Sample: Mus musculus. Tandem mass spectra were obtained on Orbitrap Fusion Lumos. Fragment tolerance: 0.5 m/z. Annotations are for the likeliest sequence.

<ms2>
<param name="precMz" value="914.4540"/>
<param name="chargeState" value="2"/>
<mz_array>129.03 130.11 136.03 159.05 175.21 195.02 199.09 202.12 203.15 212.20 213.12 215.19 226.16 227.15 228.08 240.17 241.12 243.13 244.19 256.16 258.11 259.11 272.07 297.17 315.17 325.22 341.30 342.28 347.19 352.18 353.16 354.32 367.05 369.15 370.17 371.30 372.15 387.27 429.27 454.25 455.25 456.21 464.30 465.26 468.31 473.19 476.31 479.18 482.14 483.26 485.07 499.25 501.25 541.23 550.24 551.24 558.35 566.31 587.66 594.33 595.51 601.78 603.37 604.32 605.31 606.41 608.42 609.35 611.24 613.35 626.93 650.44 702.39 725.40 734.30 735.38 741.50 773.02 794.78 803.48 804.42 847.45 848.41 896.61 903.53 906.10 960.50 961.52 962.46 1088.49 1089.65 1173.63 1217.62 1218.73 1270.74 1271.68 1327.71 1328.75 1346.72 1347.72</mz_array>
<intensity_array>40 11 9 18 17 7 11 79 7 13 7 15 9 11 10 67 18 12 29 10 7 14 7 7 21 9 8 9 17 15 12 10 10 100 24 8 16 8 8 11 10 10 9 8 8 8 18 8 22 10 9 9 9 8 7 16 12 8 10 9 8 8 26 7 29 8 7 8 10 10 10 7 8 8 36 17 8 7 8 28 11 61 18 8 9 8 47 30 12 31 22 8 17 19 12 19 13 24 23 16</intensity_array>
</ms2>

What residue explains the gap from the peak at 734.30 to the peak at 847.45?
A residue mass of 113.08, that of leucine or isoleucine (L/I), matches the observed gap of 113.15.

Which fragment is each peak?
175.21  y1
212.20  a2
240.17  b2
341.30  a3
347.19  y3
352.18  b3-NH3
369.15  b3
370.17  b3 13C
454.25  a4
464.30  b4-H2O
476.31  y4
482.14  b4
483.26  b4 13C
594.33  b5-NH3
605.31  y5
606.41  y5 13C
609.35  y10^2
611.24  b5
734.30  y6
735.38  y6 13C
741.50  b12^2
847.45  y7
848.41  y7 13C
960.50  y8
961.52  y8 13C
1088.49  y9
1089.65  y9 13C
1217.62  y10
1346.72  y11
1347.72  y11 13C

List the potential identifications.
(-nh3)-QQEIEEKLIEEETAR
Match confidence: 99%

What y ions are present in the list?
y1, y3, y4, y5, y6, y7, y8, y9, y10 and y11.

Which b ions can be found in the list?
b2, b3, b4, b5 and b12.

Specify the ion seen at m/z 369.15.
The signal at m/z 369.15 corresponds to b3, namely the first 3 residues (QQE), charge 1+.

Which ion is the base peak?
What appears at m/z 369.15 is b3, namely the first 3 residues (QQE), charge 1+.